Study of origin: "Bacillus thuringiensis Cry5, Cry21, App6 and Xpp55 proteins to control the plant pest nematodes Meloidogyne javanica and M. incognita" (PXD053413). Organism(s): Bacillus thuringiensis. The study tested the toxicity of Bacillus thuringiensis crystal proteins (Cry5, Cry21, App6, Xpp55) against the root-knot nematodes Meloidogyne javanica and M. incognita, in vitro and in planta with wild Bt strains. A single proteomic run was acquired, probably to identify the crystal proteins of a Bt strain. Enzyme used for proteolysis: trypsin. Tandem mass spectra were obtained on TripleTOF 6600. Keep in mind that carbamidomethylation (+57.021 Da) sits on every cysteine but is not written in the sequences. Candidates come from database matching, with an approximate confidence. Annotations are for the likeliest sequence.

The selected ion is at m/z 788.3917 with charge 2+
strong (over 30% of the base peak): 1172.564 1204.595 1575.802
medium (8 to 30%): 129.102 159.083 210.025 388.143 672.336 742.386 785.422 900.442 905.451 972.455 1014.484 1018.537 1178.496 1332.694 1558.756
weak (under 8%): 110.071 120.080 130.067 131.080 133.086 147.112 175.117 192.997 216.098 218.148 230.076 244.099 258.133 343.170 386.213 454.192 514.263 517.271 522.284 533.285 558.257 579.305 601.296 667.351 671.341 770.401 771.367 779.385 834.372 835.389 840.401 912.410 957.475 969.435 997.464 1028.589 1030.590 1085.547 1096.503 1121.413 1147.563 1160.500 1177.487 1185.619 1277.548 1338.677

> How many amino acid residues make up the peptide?
The peptide is 12 residues long.

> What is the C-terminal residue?
R, arginine.

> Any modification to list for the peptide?
No modification to report.

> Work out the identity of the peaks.
175.117: y1 +R
742.386: y5
905.451: y6 +Y
1018.537: y7 +L
1147.563: y8 +E
1204.595: y9 +G
1332.694: y10 +K
558.257: b5
671.341: b6 +L
997.464: b8 +YY
216.098: a2
779.385: parent-H2O++

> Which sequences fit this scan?
NEKGELYYYQIR [near certain]